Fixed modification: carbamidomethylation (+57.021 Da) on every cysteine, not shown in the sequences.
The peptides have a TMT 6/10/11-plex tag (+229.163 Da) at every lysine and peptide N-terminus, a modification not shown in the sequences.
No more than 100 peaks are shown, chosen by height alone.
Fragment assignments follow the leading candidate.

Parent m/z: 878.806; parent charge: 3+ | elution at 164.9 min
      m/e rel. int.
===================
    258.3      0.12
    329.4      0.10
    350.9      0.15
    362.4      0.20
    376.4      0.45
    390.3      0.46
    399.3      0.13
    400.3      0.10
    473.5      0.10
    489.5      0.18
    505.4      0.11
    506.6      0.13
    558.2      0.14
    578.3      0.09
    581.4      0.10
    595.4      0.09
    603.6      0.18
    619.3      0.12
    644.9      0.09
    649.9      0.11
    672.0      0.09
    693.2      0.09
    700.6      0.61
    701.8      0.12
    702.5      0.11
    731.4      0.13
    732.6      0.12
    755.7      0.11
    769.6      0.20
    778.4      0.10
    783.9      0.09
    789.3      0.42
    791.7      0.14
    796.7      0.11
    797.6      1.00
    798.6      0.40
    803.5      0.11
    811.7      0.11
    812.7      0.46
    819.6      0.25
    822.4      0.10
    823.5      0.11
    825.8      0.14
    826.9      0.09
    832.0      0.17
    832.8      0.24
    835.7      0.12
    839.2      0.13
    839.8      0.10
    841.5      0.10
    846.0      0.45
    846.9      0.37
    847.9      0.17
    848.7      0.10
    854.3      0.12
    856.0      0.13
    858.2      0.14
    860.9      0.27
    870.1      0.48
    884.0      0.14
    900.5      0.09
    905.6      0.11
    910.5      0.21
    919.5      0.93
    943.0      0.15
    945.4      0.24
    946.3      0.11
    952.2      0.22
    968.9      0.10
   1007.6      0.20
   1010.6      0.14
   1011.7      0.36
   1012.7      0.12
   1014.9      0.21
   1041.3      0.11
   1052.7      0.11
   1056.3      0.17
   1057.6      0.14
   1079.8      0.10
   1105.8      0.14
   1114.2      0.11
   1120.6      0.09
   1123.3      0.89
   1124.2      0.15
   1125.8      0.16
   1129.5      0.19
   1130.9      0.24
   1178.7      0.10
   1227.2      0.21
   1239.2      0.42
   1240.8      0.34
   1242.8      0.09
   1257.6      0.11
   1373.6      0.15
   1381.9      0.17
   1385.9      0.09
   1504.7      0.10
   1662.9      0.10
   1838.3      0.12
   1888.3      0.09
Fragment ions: no assignments
Best candidate: no confident match

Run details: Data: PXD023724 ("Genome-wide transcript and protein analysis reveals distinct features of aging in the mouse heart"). Sampled organism(s): Mus musculus. Experimental condition: strain: Diversity Outbred; material: heart; mixed in run: 10 mice of ages 6, 12 and 18 months, both sexes. Enzyme: trypsin. Fragmentation: CID; instrument: Orbitrap Fusion. Fragment tolerance: 0.5 m/z.